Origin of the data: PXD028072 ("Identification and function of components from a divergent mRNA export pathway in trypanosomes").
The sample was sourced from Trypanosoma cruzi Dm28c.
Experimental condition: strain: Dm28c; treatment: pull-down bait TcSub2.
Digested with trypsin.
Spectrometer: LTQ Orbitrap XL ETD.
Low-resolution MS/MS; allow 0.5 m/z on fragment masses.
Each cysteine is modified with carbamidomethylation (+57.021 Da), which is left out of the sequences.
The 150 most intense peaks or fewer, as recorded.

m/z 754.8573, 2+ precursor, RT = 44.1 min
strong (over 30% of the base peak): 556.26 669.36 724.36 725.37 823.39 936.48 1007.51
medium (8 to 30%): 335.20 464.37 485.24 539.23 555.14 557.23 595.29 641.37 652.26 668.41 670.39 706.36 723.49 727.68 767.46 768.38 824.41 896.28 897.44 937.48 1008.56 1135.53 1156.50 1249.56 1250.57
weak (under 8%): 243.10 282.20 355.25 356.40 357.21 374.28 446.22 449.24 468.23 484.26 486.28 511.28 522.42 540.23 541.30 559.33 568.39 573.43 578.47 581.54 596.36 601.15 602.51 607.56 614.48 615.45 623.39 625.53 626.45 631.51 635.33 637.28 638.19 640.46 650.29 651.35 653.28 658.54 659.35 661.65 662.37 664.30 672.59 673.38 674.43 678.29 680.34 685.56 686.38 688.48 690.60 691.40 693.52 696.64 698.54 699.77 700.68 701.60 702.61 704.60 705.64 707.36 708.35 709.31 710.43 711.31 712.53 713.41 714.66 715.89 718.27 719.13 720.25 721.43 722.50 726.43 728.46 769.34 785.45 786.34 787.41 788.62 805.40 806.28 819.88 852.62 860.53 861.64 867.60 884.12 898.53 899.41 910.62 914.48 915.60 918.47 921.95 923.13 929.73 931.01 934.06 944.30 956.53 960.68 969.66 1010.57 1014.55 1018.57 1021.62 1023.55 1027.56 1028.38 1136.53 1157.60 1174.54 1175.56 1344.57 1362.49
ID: QMNQALVEMESTK
Certainty: very high, 99%
Modified residues: none
Formula: C61H105N17O23S2
Calculated mass: 1507.7011 Da
Mass error: -0.7 ppm
Cleavages seen: 9 of 12
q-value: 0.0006
Protein: RNA-binding protein (TCDM_05647, V5BDL5)
Position in protein: 111-123
Order taken from the database: Q1-M2, S11-K13
Peak assignments: 243.10 = b2-17; 335.20 = y3; 357.21 = b3-17; 446.22 = y4-18; 464.37 = y4; 484.26 = b4-18; 485.24 = b4-17; 486.28 = b4-17 13C; 555.14 = b5-18; 556.26 = b5-17; 557.23 = b5-17 13C; 595.29 = y5; 596.36 = y5 13C; 668.41 = b6-18; 669.36 = b6-17; 670.39 = b6-17 13C; 706.36 = y6-18; 724.36 = y6; 725.37 = y6 13C; 767.46 = b7-18; 768.38 = b7-17; 769.34 = b7-17 13C; 785.45 = b7; 805.40 = y7-18; 823.39 = y7; 824.41 = y7 13C; 897.44 = b8-17; 898.53 = b8-17 13C; 914.48 = b8; 918.47 = y8-18; 936.48 = y8; 937.48 = y8 13C; 1007.51 = y9; 1008.56 = y9 13C; 1027.56 = b9-18; 1135.53 = y10; 1136.53 = y10 13C; 1156.50 = b10-18; 1157.60 = b10-18 13C; 1174.54 = b10; 1175.56 = b10 13C; 1249.56 = y11; 1250.57 = y11 13C; 1344.57 = b12-18